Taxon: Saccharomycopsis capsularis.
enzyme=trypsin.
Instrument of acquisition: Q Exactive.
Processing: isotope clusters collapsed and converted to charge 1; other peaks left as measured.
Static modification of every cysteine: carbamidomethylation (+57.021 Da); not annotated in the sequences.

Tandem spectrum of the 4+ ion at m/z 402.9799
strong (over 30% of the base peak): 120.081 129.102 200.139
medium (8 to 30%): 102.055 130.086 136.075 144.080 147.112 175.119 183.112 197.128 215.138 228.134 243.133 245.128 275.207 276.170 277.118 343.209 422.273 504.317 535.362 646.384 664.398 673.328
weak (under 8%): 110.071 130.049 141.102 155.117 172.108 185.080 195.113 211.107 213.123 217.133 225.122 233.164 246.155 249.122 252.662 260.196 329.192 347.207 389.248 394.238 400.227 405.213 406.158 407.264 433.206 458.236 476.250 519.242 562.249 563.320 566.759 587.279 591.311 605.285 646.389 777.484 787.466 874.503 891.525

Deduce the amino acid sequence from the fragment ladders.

The neutral mass calculated from the precursor m/z 402.9799 and charge 4+ is 1607.890 Da.

y-ion series, C-terminus onward, starting at 19.018 (water plus a proton):
y1 147.112: +128.094 = K
y2 275.207: +128.095 = K
y3 422.273: +147.066 = F
y4 535.362: +113.089 = L/I
y5 664.398: +129.036 = E
y6 777.484: +113.086 = L/I
y7 891.525: +114.041 = N
Intact peptide (MH+) less the final y ion: 717.37 = an unresolved gap

Here is the b series, read from the N-terminus and starting from a proton (1.007):
b2 200.139: +199.132 = possibly A + K (order not shown)
b3 347.207: +147.068 = F
b4 476.250: +129.043 = E
b5 605.285: +129.035 = E

Between the cleavages of b 605.285 and y 891.525, by the precursor mass: 113.10 = L/I

Combined: [199.132 Da]FEELNLELFKK. These steps give only the mass of each gap. Read L as L or I.

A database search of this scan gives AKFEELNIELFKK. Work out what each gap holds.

199.132 = AK (calculated 199.132)
Its calculated mass is 1607.892 Da, and the precursor gives 1607.890.

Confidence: very strong, 99%
Ions assigned:
147.112: y1
275.207: y2
422.273: y3
535.362: y4
664.398: y5
777.484: y6
389.248: y6²⁺
891.525: y7
200.139: b2
347.207: b3
476.250: b4
605.285: b5
129.102: y1-H2O
130.086: y1-NH3
646.389: y5-H2O
874.503: y7-NH3
183.112: b2-NH3
329.192: b3-H2O
458.236: b4-H2O
587.279: b5-H2O
405.213: internal KFE
406.158: internal FEE
519.242: internal FEEL
102.055: imm E
120.081: imm F